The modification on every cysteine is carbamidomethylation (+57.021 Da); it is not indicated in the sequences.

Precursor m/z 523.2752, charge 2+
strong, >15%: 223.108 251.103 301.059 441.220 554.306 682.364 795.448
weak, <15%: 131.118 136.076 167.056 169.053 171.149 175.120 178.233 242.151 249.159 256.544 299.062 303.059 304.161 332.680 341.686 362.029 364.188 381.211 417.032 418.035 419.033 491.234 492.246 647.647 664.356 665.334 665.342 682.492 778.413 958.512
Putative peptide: SYIQIHER
Assignment confidence: almost certain
Other contenders: nothing close
Mods: none; Calculated mass: 1044.5352 Da; Precursor mass error: +0.6 ppm; Intensity explained: 84%; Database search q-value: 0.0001; Observed mass: 1044.536 Da; Stretches of unproven order: none
Assignments:
m/z 136.076: immonium Y
m/z 175.120: y1
m/z 223.108: a2
m/z 242.151: IQ internal
m/z 251.103: b2
m/z 304.161: y2
m/z 332.680: y5-H2O(2+)
m/z 341.686: y5(2+)
m/z 364.188: b3
m/z 441.220: y3
m/z 492.246: b4
m/z 554.306: y4
m/z 664.356: y5-H2O
m/z 665.334: y5-NH3
m/z 682.364: y5
m/z 795.448: y6
m/z 958.512: y7

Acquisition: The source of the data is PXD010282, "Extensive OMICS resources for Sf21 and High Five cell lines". Organisms in this study: Spodoptera frugiperda and Trichoplusia ni. Conditions of this sample: strain: High Five; material: cells; extract: tryptic peptides, high pH reversed-phase prefractionated; method: MaxQuant Andromeda peak list, HCD FTMS. Protease used: trypsin. Note that fragments of known charge are reported as if singly charged.